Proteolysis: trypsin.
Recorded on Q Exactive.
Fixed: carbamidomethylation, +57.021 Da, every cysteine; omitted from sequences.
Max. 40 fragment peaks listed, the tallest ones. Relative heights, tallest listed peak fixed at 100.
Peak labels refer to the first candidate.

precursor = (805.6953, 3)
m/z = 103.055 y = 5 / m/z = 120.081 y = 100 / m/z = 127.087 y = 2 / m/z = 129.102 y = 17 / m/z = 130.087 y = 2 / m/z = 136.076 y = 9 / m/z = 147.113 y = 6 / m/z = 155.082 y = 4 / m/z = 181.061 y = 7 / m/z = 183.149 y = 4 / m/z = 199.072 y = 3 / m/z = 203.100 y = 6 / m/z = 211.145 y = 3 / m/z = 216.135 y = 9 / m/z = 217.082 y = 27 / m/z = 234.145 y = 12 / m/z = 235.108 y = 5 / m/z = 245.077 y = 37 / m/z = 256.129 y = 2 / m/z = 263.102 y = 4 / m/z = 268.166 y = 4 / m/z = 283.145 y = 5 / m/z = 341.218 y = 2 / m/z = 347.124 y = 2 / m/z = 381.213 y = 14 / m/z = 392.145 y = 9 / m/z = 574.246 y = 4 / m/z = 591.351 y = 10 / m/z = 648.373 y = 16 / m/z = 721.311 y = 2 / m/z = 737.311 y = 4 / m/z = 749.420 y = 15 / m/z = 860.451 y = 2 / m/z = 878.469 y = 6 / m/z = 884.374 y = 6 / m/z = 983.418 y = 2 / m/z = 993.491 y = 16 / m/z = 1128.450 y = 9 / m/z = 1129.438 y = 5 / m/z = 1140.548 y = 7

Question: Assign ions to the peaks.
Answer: 147.113: y1+ +K; 234.145: y2+ +S; 381.213: y3+ +F; 591.351: y5+ +PL; 648.373: y6+ +G; 749.420: y7+ +T; 878.469: y8+ +E; 993.491: y9+ +D; 245.077: b2+ +DE; 392.145: b3+ +F; 1128.450: b9+; 129.102: y1-H2O+; 130.087: y1-NH3+; 216.135: y2-H2O+; 860.451: y8-H2O+; 217.082: a2+; 127.087: internal GP-CO; 155.082: internal GP; 183.149: internal PL-CO; 211.145: internal PL; 235.108: internal FS; 256.129: internal TGP; 263.102: internal DF; 268.166: internal GPL; 120.081: imm(F); 136.076: imm(Y)

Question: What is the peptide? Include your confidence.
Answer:
1. DEFYSKENDFFDETGPLFSK: 0.99

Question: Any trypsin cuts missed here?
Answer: 1; cleavage was missed after K6.